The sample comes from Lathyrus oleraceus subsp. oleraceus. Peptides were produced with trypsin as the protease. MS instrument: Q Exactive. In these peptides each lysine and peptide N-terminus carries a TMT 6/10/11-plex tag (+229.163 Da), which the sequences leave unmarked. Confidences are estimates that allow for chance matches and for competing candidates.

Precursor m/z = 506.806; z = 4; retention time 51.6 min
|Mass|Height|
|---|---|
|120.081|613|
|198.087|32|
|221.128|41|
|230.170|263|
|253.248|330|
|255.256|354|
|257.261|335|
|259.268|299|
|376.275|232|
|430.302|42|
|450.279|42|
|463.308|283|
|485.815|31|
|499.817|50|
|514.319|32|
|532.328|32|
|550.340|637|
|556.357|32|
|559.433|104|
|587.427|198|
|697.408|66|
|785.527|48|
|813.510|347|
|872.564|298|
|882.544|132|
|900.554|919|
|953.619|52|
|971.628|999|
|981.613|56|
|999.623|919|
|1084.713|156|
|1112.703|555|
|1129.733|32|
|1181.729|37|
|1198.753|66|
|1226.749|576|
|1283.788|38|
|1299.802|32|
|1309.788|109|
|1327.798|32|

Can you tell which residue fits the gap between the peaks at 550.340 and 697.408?
gap=147.068; residue=phenylalanine (F); residue mass=147.068

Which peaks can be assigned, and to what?
376.275 = y1, 463.308 = y2, 550.340 = y3, 697.408 = y4, 587.427 = b1, 900.554 = b4, 999.623 = b5, 1112.703 = b6, 1226.749 = b7, 1327.798 = b8, 532.328 = y3-H2O, 882.544 = b4-H2O, 981.613 = b5-H2O, 1309.788 = b8-H2O, 559.433 = a1, 785.527 = a3, 872.564 = a4, 971.628 = a5, 1084.713 = a6, 1198.753 = a7, 1299.802 = a8, 120.081 = imm(F), 230.170 = cleaved tag

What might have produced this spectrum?
* KPESVLNTFSSK, 0.99